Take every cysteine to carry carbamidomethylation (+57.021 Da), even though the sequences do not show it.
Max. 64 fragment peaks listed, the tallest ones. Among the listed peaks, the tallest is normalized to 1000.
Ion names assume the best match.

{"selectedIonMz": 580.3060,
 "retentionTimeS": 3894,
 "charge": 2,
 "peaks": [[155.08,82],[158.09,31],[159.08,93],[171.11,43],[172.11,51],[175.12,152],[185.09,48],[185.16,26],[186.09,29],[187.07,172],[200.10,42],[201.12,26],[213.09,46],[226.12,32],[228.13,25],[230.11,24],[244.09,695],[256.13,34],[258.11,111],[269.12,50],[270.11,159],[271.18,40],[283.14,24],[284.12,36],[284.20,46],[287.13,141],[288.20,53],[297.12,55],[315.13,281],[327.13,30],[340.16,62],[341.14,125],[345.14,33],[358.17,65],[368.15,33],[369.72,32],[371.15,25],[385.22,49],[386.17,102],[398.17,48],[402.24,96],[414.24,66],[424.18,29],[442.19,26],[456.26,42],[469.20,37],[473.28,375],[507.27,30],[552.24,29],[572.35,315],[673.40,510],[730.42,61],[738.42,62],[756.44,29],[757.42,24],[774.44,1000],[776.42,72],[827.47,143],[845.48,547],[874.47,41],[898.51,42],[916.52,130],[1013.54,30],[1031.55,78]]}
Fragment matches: 175.12 y1; 288.20 y2; 402.24 y3; 473.28 y4; 572.35 y5; 673.40 y6; 774.44 y7; 845.48 y8; 916.52 y9; 1031.55 y10; 244.09 b3; 315.13 b4; 386.17 b5; 158.09 y1-NH3; 271.18 y2-NH3; 385.22 y3-NH3; 456.26 y4-NH3; 756.44 y7-H2O; 757.42 y7-NH3; 827.47 y8-H2O; 414.24 y8-H2O^2; 898.51 y9-H2O; 1013.54 y10-H2O; 507.27 y10-H2O^2; 297.12 b4-H2O; 368.15 b5-H2O; 469.20 b6-H2O; 287.13 a4; 358.17 a5; 159.08 internal AD-CO; 171.11 internal VA; 186.09 internal AN; 187.07 internal AD; 201.12 internal TV; 228.13 internal NL; 258.11 internal ADA
Leading candidate: GADAATTVANLR, probability 99%
Modified residues: none | Molecular formula: C47H82N16O18 | Precursor error: -1.6 ppm | Backbone bonds with an ion: 10 of 11 | Source protein: Histidine--tRNA ligase (hisS, Q5LVN3) | Stretches of unproven order: G1-A2

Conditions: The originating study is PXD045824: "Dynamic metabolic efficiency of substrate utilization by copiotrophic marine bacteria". The study covers Alteromonas macleodii and Ruegeria pomeroyi DSS-3. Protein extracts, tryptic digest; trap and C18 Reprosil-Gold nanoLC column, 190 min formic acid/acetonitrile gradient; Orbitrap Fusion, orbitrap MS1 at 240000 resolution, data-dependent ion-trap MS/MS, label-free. The proteins had been digested by trypsin. Measured on Orbitrap Fusion.